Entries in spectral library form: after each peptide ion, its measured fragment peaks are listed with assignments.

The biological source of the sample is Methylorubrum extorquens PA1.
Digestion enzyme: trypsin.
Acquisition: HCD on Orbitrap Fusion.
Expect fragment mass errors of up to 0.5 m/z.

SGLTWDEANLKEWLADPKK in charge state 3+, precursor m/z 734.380
120.2	14	?
129.3	33	?
143.0	15	?
145.1	13	b_2
159.1	15	imm W
177.2	13	?
215.3	24	?
226.2	28	?
258.1	40	b_3
275.2	12	y_2
341.1	17	?
359.1	28	b_4
372.3	84	y_3
394.2	9	?
412.2	10	?
431.1	12	?
435.2	11	?
545.4	10	b_5
627.9	9	?
672.3	12	?
676.3	14	?
680.5	11	?
701.1	9	?
707.1	33	y_12^2+
717.7	13	?
722.5	14	?
728.7	36	precursor-H2O^3+
743.3	14	?
752.1	14	?
763.4	10	?
769.4	9	?
772.3	26	?
779.9	24	?
788.1	15	?
793.5	10	?
807.7	11	?
820.6	17	?
829.2	57	y_14^2+
830.0	37	?
833.5	10	?
834.3	9	?
842.0	12	?
852.9	10	?
857.4	11	y_7
900.6	9	?
914.5	10	?
922.3	100	y_15^2+
923.0	13	?
958.6	9	?
964.2	14	?
970.6	10	?
972.9	78	y_16^2+
973.6	39	?
978.2	15	?
986.6	14	y_8
1016.5	11	?
1056.2	11	?
1087.7	11	b_10
1114.6	10	y_9
1115.5	9	y_9 isotope
1290.4	10	?
1472.7	18	?
1573.3	9	?
1574.6	9	?
How sure: 99%

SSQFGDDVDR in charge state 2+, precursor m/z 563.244
129.2	20	?
147.0	14	a_2
157.0	9	b_2-H2O
173.1	5	?
175.1	29	b_2 or y_1
176.0	7	?
195.2	5	?
216.1	11	?
231.0	11	?
248.1	10	?
258.1	7	?
285.2	14	b_3-H2O
286.1	6	?
290.1	7	y_2
303.2	15	b_3
312.0	6	?
339.8	7	?
389.1	13	y_3
390.1	6	?
408.0	5	?
412.1	9	y_7^2+
425.1	9	?
429.9	7	?
450.0	6	?
460.6	6	?
466.7	5	?
467.3	59	y_8-H2O^2+
468.1	8	?
484.4	6	?
485.3	9	?
486.9	7	?
487.9	13	?
488.9	7	?
490.8	7	?
497.7	10	?
504.2	37	y_4
507.1	10	b_5
508.1	7	?
514.3	5	?
522.0	5	?
524.0	8	?
531.0	10	?
536.6	5	?
545.4	11	?
549.2	8	?
571.4	7	?
573.1	6	?
589.1	6	?
619.2	9	y_5
627.2	6	?
654.4	9	?
656.2	7	?
662.8	12	?
676.3	100	y_6
677.3	25	y_6 isotope
699.2	11	?
707.9	5	?
731.4	8	?
736.3	5	?
752.5	8	?
823.4	83	y_7
824.3	20	y_7 isotope
934.5	9	y_8-NH3 or b_9-NH3
951.6	5	?
How sure: 99%

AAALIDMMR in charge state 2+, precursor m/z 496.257
115.2	37	a_2
120.1	12	?
129.2	6	?
130.1	9	?
143.1	62	b_2
157.1	26	y_1-H2O
158.1	5	?
159.1	3	?
169.1	24	?
170.1	6	?
171.1	5	?
175.1	14	y_1
183.1	3	?
185.1	10	?
187.2	8	?
199.2	7	?
200.2	8	?
201.3	4	?
211.1	5	?
213.2	3	?
214.1	77	b_3
215.2	7	?
219.0	3	?
227.1	3	?
229.3	6	?
233.1	4	?
256.1	7	?
257.1	3	?
267.1	4	?
282.2	10	?
284.2	3	?
289.1	4	y_2-NH3
299.1	17	a_4
300.1	4	?
306.1	3	y_2
319.0	4	?
327.2	23	b_4
353.1	3	?
360.2	3	?
366.2	4	?
367.2	3	?
389.9	3	?
437.2	47	y_3
438.2	6	y_3 isotope
439.0	3	?
478.1	5	?
487.4	3	?
490.8	3	?
531.4	3	?
535.1	6	?
552.3	71	y_4
553.3	13	y_4 isotope
564.3	3	?
629.5	3	?
665.3	100	y_5
666.3	24	y_5 isotope
717.6	3	?
763.5	3	?
764.5	3	?
778.5	42	y_6
779.4	6	y_6 isotope
849.5	38	y_7
850.4	8	y_7 isotope
920.6	3	y_8
How sure: 99%

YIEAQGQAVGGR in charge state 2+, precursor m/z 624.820
129.2	9	?
136.2	32	?
158.9	3	?
172.9	4	?
175.1	3	y_1
183.1	4	?
201.1	6	?
232.0	4	?
249.1	100	a_2
250.0	10	?
277.1	30	b_2
289.1	22	y_3
295.2	3	?
311.1	8	?
312.3	4	?
314.2	4	?
329.0	6	?
351.0	4	?
377.6	5	?
386.9	5	?
388.1	10	b_3-H2O or y_4
401.6	3	?
403.9	5	?
406.2	17	b_3
423.2	4	?
425.3	3	?
428.6	3	?
442.5	3	?
459.3	10	y_5 or b_4-H2O
466.2	4	?
467.1	3	?
468.6	3	?
469.9	4	?
475.2	4	?
477.2	5	b_4
484.1	7	?
487.7	4	?
489.0	4	?
497.5	4	?
524.9	10	?
531.3	4	?
567.2	6	?
572.8	4	?
587.5	4	?
589.3	6	?
593.8	3	?
605.2	3	?
618.4	6	?
619.5	7	?
631.1	3	?
644.4	44	y_7
645.3	9	?
651.7	5	?
698.5	3	?
734.0	5	?
755.6	4	?
772.5	23	y_8
773.5	7	y_8 isotope
843.5	30	y_9
844.6	6	y_9 isotope
954.5	5	y_10-H2O
955.5	4	?
972.6	45	y_10
973.6	17	y_10 isotope
How sure: 99%

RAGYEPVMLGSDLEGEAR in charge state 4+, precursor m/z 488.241
129.2	11	a_1
130.2	9	?
147.1	11	?
175.1	11	y_1
185.1	18	?
186.1	9	?
213.1	8	?
229.1	4	y_2-NH3
288.5	8	?
347.2	8	?
349.1	11	?
375.1	15	y_3
387.4	5	b_7^2+
409.8	5	?
415.4	5	?
429.2	6	?
433.8	4	?
436.2	9	?
445.2	5	?
446.2	15	?
448.2	6	b_4
449.6	6	?
462.4	5	?
463.2	100	?
464.2	24	?
465.6	6	?
474.2	11	?
479.5	5	?
482.9	6	?
490.9	5	?
509.0	5	?
529.9	5	?
543.9	6	?
552.6	8	?
557.0	6	?
558.6	4	?
559.4	5	b_5-H2O
561.3	7	y_5
561.9	12	?
576.3	23	?
577.4	10	?
581.7	6	?
585.2	9	?
589.4	5	y_11^2+
602.7	5	?
616.0	7	?
617.2	5	?
621.7	9	?
626.1	58	?
626.9	19	?
629.7	10	b_12-H2O^2+ or y_12-H2O^2+
630.5	5	?
638.5	21	?
639.3	5	?
673.2	5	?
679.9	10	?
682.8	42	?
683.7	6	?
688.0	7	?
689.0	5	?
718.1	6	?
830.4	5	?
1104.6	5	?
1258.5	5	?
How sure: 98%

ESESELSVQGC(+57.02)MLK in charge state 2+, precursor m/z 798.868
171.2	19	?
181.0	17	?
187.3	22	?
189.1	19	a_2
199.2	100	b_2-H2O
217.1	71	b_2
242.4	19	?
244.0	22	?
260.1	29	y_2
310.0	44	?
312.2	18	?
328.0	51	?
346.0	16	b_3
347.2	26	?
371.1	42	?
372.3	17	?
397.1	28	?
415.1	28	b_4-H2O
415.9	29	?
433.2	18	b_4
456.1	17	?
499.1	19	?
510.3	18	?
526.3	23	?
527.2	28	?
544.1	39	b_5-H2O
545.1	23	?
547.2	21	?
567.0	32	?
595.3	25	?
608.2	47	y_5
609.4	37	?
610.5	30	?
612.4	17	?
640.2	17	?
649.7	19	?
658.2	21	?
667.9	23	?
692.2	27	?
696.1	33	?
719.4	53	?
720.5	53	?
730.6	19	?
736.5	60	y_6
737.4	34	y_6 isotope
744.6	23	?
758.4	18	?
760.5	30	?
773.3	28	?
790.5	20	?
817.7	17	?
836.5	17	?
844.5	20	?
859.4	24	?
863.5	18	?
871.8	17	?
883.9	23	?
922.5	56	y_8
923.6	64	?
924.5	22	?
964.4	17	?
1006.0	20	?
1035.6	45	y_9
1066.7	20	?
How sure: 99%